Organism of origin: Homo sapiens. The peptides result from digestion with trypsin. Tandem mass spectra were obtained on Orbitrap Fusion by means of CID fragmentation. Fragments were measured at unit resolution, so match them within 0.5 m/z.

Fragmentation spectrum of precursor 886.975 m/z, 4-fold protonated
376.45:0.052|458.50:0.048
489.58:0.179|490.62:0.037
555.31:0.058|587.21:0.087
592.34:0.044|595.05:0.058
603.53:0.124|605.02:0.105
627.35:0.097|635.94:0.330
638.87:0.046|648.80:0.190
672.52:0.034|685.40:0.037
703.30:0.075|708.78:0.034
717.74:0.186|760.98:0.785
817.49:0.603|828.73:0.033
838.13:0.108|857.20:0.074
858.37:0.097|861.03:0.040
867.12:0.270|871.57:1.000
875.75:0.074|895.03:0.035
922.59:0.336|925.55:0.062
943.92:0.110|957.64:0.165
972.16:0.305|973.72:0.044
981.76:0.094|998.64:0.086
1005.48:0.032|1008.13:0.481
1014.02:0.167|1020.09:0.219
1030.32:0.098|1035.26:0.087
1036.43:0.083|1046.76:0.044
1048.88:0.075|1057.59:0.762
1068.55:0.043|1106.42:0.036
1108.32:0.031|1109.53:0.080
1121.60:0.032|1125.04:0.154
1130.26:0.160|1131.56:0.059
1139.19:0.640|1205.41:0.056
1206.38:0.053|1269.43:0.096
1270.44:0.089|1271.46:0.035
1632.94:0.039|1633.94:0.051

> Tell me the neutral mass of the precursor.
The m/z less the proton mass (1.00728), all multiplied by 4, is 3543.871 Da.

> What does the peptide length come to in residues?
Residue count: 25.

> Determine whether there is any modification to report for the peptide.
Yes, specifically a TMT 6/10/11-plex tag on the N-terminus, carbamidomethylation on C3, a TMT 6/10/11-plex tag on K6, oxidation on M21 and a TMT 6/10/11-plex tag on K25.

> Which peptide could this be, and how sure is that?
1) [TMT6plex]-IDC[Carbamidomethyl]VSK[TMT6plex]NEDIPNVAVYPHNGM[Oxidation]IDLK[TMT6plex]	almost certain

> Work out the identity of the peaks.
376.45 y1+
458.50 b2+
489.58 y2+
490.62 y2+ isotope
587.21 y8++
703.30 b8++
717.74 y4+
922.59 b12++
943.92 y21+++ or b21+++
972.16 b13++
998.64 b14-H2O++
1014.02 y16++
1030.32 y23+++
1068.55 y24+++
1632.94 b10+

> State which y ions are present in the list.
y1, y2, y4, y8, y16, y23 and y24.

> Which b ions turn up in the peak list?
b2, b8, b10, b12 and b13.

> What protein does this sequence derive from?
Sodium/potassium-transporting ATPase subunit beta-3 (ATP1B3, P54709), residues 189 to 213.

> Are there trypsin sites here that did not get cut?
1, namely after K6.